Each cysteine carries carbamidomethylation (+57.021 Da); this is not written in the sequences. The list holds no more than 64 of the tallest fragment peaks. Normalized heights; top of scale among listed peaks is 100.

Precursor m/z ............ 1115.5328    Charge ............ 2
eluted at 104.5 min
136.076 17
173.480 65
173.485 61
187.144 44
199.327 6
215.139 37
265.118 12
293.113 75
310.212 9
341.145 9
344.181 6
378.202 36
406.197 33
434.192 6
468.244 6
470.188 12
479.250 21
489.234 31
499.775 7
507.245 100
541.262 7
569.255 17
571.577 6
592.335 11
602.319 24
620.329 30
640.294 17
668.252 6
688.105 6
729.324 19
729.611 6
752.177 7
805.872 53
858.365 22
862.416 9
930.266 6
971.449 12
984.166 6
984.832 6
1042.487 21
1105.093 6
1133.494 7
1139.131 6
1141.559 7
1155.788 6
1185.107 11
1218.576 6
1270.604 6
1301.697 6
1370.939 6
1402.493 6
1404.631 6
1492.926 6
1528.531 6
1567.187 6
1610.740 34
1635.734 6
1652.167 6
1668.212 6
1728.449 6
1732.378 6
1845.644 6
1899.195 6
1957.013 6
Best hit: TIYEIPGADEVAIETCSFSK
Match probability: 99%
Mods: only the fixed ones
Chemical formula: C98H152N22O35S
Calculated mass: 2229.0511 Da
Precursor error: -0.0 ppm
Share of listed intensity explained: 66%
Species: Chlamydomonas reinhardtii
Order not fixed by the main ion series: T1-I2, P6-D9, T15-C16, S17-K20
Assigned peaks: immonium Y (136.08), a2 (187.14), b2 (215.14), int. YE-CO (265.12), int. YE (293.11), int. PGAD (341.15), int. IET (344.18), b3 (378.20), int. IYE (406.20), y4 (468.24), int. PGADE (470.19), a4 (479.25), b4-H2O (489.23), b4 (507.25), int. PGADEV (569.26), a5 (592.34), b5-H2O (602.32), b5 (620.33), y6 (729.32), y15^2 (805.87), y7 (858.37), y16^2 (862.42), y8 (971.45), y9 (1042.49), y10 (1141.56), y11 (1270.60), y15 (1610.74)

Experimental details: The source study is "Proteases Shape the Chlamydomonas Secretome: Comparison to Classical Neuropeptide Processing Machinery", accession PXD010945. Sample source (organism): Chlamydomonas reinhardtii. The sample: material: soluble secretome of mating gametes; extract: SDS-PAGE gel slice, tryptic digest. Cleaved with trypsin. Instrument: Orbitrap Fusion (fragmentation by HCD).